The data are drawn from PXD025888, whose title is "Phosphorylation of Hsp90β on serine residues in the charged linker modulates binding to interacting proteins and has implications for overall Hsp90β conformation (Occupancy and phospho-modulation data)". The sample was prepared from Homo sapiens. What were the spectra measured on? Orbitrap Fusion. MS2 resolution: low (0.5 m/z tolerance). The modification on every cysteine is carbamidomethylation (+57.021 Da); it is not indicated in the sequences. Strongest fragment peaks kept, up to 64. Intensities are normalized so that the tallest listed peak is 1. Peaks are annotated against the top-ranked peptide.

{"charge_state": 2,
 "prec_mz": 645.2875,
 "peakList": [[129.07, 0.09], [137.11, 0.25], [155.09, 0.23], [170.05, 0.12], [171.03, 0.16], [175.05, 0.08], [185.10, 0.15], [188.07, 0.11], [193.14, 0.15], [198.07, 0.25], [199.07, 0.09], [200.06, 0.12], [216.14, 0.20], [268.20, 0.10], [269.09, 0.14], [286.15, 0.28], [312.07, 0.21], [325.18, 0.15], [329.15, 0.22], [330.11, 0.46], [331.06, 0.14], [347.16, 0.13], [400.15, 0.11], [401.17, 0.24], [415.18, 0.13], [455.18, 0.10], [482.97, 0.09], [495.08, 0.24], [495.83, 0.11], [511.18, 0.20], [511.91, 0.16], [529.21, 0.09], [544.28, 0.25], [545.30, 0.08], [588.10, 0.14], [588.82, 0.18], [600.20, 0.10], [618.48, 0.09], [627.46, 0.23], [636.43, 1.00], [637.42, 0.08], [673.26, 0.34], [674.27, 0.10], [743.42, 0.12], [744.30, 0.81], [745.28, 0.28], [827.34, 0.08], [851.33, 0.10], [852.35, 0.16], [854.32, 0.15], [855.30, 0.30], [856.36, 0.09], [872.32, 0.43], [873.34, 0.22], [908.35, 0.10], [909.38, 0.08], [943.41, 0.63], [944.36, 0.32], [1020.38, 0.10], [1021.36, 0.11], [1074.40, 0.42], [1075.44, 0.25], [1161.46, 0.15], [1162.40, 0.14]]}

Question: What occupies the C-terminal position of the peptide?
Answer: Arginine, R.

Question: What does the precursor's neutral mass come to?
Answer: 1288.560 Da = 2 × (m/z − 1.00728).

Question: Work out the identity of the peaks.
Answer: p-H2O^2+ 636.43, y6 744.30, y8 943.41, b3-NH3 330.11, y7 872.32, y9 1074.40, y5 673.26, y8 M+1 944.36, y7-NH3 855.30, y2 286.15, y6 M+1 745.28, y4 544.28, y9 M+1 1075.44, b2-H2O 198.07, b4-NH3 401.17, b3-H2O 329.15, y7 M+1 873.34, b2 216.14, y7-H2O 854.32, y1 185.10, y10 1161.46, y2-NH3 269.09, y3 415.18, b3 347.16, a2 188.07, b4-H2O 400.15, y5 M+1 674.27, b6-NH3 600.20, y7-NH3 M+1 856.36, b5-NH3 529.21, y4 M+1 545.30

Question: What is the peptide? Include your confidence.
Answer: QSMAQAEEETR(+10.01)
ID confidence: 0.99